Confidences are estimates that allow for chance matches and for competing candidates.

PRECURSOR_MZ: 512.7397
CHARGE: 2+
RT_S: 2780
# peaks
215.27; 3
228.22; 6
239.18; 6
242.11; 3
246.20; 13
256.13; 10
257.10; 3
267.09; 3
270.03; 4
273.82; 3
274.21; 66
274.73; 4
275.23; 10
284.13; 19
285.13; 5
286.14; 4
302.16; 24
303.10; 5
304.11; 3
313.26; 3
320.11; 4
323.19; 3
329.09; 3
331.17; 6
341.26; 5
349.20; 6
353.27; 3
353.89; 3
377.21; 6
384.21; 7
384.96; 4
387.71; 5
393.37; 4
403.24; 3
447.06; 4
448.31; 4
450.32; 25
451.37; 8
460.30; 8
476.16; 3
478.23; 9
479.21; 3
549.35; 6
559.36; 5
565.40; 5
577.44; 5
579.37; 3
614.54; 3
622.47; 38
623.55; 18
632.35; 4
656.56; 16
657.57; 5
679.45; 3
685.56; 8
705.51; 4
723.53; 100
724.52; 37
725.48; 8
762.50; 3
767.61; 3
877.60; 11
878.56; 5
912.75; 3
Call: DWTGDGFVK 0.99
Precursor mass error: -1.3 ppm | Share of listed intensity explained: 62% | Backbone bonds with an ion: 6 of 8 | Residues whose order the peaks leave open: D1-W2, V8-K9
Labelled peaks:
246.20 y2
393.37 y3
450.32 y4
565.40 y5
622.47 y6
723.53 y7
302.16 b2
403.24 b3
460.30 b4
632.35 b6
228.22 y2-H2O
705.51 y7-H2O
284.13 b2-H2O
274.21 a2
451.37 y4+i
623.55 y6+i
724.52 y7+i

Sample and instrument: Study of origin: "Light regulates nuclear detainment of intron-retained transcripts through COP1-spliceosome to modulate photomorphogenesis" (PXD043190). This sample is of Arabidopsis thaliana origin. Digested with trypsin. The measurements used Orbitrap Fusion as the mass spectrometer and HCD for fragmentation. Fragments were measured at unit resolution, so match them within 0.5 m/z.